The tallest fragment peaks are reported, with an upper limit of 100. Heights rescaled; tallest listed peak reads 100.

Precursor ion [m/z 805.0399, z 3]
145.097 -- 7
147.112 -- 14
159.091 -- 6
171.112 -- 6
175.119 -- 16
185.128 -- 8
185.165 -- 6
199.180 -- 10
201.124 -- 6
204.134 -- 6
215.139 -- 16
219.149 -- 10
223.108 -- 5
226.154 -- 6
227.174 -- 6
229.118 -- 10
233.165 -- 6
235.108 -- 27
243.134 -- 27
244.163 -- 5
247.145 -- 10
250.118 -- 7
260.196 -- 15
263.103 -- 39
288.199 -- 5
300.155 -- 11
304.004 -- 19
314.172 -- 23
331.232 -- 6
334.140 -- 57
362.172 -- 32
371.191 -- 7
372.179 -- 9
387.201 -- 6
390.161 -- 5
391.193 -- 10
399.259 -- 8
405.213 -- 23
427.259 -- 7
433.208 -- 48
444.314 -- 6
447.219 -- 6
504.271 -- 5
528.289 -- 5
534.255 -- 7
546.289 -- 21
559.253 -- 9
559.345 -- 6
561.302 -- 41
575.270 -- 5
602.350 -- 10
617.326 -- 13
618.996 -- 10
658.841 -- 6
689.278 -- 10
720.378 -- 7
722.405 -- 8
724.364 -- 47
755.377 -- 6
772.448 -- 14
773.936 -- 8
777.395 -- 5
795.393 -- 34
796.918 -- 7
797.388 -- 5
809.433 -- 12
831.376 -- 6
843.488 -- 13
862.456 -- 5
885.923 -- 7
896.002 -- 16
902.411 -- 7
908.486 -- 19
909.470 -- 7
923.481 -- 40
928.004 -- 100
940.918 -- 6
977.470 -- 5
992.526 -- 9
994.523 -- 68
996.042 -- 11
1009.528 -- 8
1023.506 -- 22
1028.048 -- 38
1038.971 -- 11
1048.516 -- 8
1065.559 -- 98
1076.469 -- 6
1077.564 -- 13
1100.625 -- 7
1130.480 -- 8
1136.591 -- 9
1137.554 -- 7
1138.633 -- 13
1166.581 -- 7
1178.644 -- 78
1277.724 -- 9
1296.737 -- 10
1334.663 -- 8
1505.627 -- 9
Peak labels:
m/z 175.12: y1 +R
m/z 391.19: y3 +TD
m/z 504.27: y4 +L
m/z 561.30: y5 +G
m/z 724.36: y6 +Y
m/z 795.39: y7 +A
m/z 908.49: y8 +L
m/z 1023.51: y9 +D
m/z 1136.59: y10 +L
m/z 243.13: b2 +LE
m/z 314.17: b3 +A
m/z 427.26: b4 +I
m/z 1130.48: b10
m/z 1505.63: b13 +M[Oxidation]LD
m/z 777.40: y7-18
m/z 1334.66: y12-64
m/z 215.14: a2
m/z 399.26: a4
Call: LEAITDEENDM[Oxidation]LDLAYGLTDR
How sure: 99%
Not ruled out: none in contention
Precursor mass error: -1.0 ppm | Cleavages seen: 13 of 20 | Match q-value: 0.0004 | Source protein: Adrenodoxin, mitochondrial (FDX1, P00257) | Species: Bos taurus | Precursor neutral mass: 2412.098 Da | Order not fixed by the main ion series: L1-E2, T5-D10, T19-D20

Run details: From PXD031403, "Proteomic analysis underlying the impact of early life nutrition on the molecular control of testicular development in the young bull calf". In terms of species, the sample is from Bos taurus. Recorded for this sample: material: testes parenchyma. Proteins were digested with trypsin. The instrument in this experiment was Q Exactive; ions were fragmented by HCD.